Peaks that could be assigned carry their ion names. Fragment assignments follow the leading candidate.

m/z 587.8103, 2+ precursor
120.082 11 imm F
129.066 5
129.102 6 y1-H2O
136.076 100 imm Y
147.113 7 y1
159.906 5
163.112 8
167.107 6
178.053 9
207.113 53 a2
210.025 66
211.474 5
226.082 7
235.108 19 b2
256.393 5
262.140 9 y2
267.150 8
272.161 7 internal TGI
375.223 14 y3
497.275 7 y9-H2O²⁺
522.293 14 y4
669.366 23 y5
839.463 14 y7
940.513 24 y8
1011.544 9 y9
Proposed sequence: YATGIFFLDK
P(correct): 99%
PTMs: none
Chemical formula: C58H83N11O15
Monoisotopic mass: 1173.6070 Da
Bond coverage: 8 of 9
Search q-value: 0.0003
Measured neutral mass: 1173.606 Da
Order not fixed by the main ion series: G4-I5

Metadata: The enzyme used for digestion was trypsin. Acquisition: HCD on Q Exactive.